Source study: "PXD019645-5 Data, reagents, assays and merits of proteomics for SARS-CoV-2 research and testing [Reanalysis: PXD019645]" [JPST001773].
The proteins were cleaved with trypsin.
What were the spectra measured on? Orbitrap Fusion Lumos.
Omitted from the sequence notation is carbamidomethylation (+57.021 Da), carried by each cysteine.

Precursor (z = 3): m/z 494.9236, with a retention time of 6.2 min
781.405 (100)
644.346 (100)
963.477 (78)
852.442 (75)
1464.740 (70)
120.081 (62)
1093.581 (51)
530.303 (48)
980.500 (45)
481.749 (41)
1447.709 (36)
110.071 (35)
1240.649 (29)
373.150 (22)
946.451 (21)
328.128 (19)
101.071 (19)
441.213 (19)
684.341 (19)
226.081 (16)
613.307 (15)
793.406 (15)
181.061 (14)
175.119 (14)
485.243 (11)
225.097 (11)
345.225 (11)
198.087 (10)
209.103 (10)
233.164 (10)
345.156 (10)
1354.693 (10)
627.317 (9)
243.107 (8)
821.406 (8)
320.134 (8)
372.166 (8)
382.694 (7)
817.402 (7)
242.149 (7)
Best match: QNFLQAHNGQGLR
Confidence in the match: firm
Other possibilities: none close
PTMs: none
Formula: C63H99N23O19
Precursor error: +0.1 ppm
Share of listed intensity explained: 74%
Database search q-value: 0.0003
Order not shown by the fragments: G9-Q10, G11-L12
Ion assignments: [(101.071, "a1"), (110.071, "imm(H)"), (120.081, "imm(F)"), (175.119, "y1"), (209.103, "AH internal"), (225.097, "b2-H2O"), (226.081, "b2-NH3"), (242.149, "LQ internal"), (243.107, "b2"), (345.225, "y3"), (372.166, "b3-H2O"), (373.150, "b3-NH3"), (382.694, "y7-NH3++"), (530.303, "y5"), (613.307, "b5-H2O"), (627.317, "y6-NH3"), (644.346, "y6"), (684.341, "b6-H2O"), (781.405, "y7"), (821.406, "b7-H2O"), (852.442, "y8"), (963.477, "y9-NH3"), (980.500, "y9"), (1093.581, "y10"), (1240.649, "y11"), (1354.693, "y12")]